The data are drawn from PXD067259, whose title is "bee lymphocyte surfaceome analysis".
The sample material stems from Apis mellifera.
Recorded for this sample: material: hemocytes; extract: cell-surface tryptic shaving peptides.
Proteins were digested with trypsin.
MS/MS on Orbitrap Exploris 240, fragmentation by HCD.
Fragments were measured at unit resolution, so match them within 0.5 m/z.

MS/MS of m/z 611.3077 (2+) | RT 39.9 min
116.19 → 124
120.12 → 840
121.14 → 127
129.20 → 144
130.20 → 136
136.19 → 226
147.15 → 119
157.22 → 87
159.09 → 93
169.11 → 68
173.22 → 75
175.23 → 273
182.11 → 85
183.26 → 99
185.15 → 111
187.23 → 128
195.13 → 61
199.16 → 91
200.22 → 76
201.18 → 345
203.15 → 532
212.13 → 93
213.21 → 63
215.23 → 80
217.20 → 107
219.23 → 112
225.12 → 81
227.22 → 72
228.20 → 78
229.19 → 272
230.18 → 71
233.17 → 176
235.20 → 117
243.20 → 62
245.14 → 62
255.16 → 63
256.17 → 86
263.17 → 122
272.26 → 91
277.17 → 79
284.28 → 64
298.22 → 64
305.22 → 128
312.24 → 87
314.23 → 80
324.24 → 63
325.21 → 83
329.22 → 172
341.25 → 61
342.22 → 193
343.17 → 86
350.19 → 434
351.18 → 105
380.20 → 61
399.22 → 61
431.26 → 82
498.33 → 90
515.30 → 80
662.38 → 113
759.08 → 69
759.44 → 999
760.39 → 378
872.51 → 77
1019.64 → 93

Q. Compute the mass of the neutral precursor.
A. 1220.601 Da, calculated as (m/z − 1.00728) × 2.

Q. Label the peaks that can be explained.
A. 272.26: y2 +PR, 329.22: y3 +G, 515.30: y5 +GE, 662.38: y6 +F, 759.44: y7 +P, 380.20: y7 2+, 872.51: y8 +I, 1019.64: y9 +F, 203.15: b2 +MA, 350.19: b3 +F, 157.22: y1-H2O, 255.16: y2-NH3, 312.24: y3-NH3, 498.33: y5-NH3, 185.15: b2-H2O, 175.23: y1 or a2, 120.12: immonium F, 351.18: b3 13C, 760.39: y7 13C

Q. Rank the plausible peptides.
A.
1. MAFIPFGEGPR	firm, 99%

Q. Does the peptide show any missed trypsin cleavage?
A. There are none.

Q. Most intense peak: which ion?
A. That's y7 at m/z 759.44, in other words the last 7 residues (PFGEGPR), charge 1+.

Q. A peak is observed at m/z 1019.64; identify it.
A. m/z 1019.64 is assigned as y9, that is, the last 9 residues (FIPFGEGPR), charge 1+.

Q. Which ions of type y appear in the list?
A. y2, y3, y5, y6, y7, y8 and y9.